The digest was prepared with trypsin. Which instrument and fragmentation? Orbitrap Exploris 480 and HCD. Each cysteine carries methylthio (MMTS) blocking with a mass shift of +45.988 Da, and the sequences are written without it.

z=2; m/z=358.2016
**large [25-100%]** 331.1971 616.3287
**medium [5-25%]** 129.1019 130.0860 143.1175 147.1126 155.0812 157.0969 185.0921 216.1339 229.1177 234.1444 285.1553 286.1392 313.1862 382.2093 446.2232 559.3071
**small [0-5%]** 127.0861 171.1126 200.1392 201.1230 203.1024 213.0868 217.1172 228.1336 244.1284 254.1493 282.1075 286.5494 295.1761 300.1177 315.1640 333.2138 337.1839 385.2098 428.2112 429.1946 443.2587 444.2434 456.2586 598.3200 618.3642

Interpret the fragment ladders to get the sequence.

Converting the precursor at m/z 358.2016 (2+) to neutral mass gives 714.389 Da.

y ions: C-terminus first, starting mass water plus a proton (19.018):
y1 147.1126: +128.0948 = K
y2 234.1444: +87.0318 = S
y3 331.1971: +97.0527 = P
y4 446.2232: +115.0261 = D
y5 559.3071: +113.0839 = L/I
y6 616.3287: +57.0216 = G
Going from the last y ion to the whole peptide (MH+): 99.07 = V

The b series goes from the N-terminus, and its starting value is a proton (1.007):
b(n) 157.0969: +156.0896 = a gap, perhaps R, or G + V
b(n) 385.2098: +228.1129 = a gap, perhaps D + L/I, or E + V, or M + P
MH+ less water exceeds the last b ion by 312.18, corresponding to a gap that this step does not resolve

The spectrum is assigned to VGIDPSK, calculated mass 714.391 Da. The steps do not tell L from I, so the letters chosen there are not shown by the ladders.

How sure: very strong, 99%
Peak annotations: 147.1126 (y1+), 234.1444 (y2+), 331.1971 (y3+), 446.2232 (y4+), 559.3071 (y5+), 616.3287 (y6+), 157.0969 (b2+), 385.2098 (b4+), 130.0860 (y1-NH3+), 216.1339 (y2-H2O+), 217.1172 (y2-NH3+), 313.1862 (y3-H2O+), 428.2112 (y4-H2O+), 429.1946 (y4-NH3+), 598.3200 (y6-H2O+), 129.1019 (a2+), 143.1175 (GI-CO internal), 171.1126 (GI internal), 185.0921 (PS internal), 201.1230 (ID-CO internal), 213.0868 (DP internal), 229.1177 (ID internal), 282.1075 (DPS-H2O internal), 286.1392 (GID internal), 300.1177 (DPS internal)